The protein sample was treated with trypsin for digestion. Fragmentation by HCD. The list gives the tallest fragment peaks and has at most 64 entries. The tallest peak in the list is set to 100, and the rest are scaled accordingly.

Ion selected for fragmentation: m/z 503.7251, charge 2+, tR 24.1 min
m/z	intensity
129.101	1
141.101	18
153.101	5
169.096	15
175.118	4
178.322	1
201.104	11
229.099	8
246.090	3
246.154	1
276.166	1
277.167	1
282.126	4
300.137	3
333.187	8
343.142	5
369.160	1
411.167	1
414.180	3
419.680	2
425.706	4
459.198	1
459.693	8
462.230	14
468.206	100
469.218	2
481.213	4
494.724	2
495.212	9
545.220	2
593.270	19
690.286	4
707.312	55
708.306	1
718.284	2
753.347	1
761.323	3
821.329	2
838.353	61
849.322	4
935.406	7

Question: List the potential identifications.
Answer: APMNMESAR (confidence 99%)

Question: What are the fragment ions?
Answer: 141.101: a2+; 169.096: b2+; 175.118: y1+; 201.104: internal PM-CO; 229.099: internal PM; 246.090: internal MN; 246.154: y2+; 282.126: b3-H2O+; 300.137: b3+; 333.187: y3+; 343.142: internal PMN; 411.167: y7-NH3++; 414.180: b4+; 419.680: y7++; 459.198: y8-H2O++; 459.693: y8-NH3++; 462.230: y4+; 468.206: y8++; 494.724: precursor-H2O++; 495.212: precursor-NH3++; 545.220: b5+; 593.270: y5+; 690.286: y6-NH3+; 707.312: y6+; 821.329: y7-NH3+; 838.353: y7+; 935.406: y8+